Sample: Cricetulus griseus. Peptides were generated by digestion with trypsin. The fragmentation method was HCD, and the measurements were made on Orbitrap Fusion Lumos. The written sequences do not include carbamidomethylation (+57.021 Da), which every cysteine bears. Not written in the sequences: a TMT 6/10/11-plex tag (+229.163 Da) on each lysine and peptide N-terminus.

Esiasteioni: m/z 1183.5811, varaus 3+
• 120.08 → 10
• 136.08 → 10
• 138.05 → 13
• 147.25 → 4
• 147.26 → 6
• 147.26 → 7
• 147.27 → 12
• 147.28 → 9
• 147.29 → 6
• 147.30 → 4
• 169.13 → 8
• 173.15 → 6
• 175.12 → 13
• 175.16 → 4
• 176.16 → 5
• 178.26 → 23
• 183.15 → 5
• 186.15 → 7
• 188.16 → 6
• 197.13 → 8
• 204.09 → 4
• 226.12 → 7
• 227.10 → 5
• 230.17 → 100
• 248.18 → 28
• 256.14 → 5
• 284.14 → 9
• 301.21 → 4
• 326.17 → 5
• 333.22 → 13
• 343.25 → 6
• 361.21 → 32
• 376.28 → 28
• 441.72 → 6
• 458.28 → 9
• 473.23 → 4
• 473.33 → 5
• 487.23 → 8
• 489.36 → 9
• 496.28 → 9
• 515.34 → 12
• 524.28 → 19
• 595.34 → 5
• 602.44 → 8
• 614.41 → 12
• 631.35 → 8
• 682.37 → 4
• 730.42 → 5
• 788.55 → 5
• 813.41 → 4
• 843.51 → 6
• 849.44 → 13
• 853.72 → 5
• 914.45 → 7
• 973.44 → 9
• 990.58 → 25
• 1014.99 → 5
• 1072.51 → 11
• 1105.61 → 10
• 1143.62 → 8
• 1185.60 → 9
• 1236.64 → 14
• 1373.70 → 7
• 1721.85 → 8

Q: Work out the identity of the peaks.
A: y1 +R (175.12); y6 (631.35); y7 +V (730.42); y8 +I (843.51); y9 +F (990.58); y10 +D (1105.61); y11 +M (1236.64); y12 +H (1373.70); y15 +SNF (1721.85); b1 +M (361.21); b2 +Y (524.28); b5 +PID (849.44); b11++ (914.45); b13++ +SN (1014.99); a1 (333.22); a2 (496.28); int(PID) (326.17); imm(F) (120.08); imm(Y) (136.08); intact tag (230.17)

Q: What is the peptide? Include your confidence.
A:
#1 MYPIDFEKDDDSNFHMDFIVAASNLR - 99%

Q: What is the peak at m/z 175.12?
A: Assignment for m/z 175.12: y1, i.e. the last residue (R), charge 1+.

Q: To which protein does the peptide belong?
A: Ubiquitin-like modifier-activating enzyme 1 (Uba1, G3IBG3), residues 844 to 869.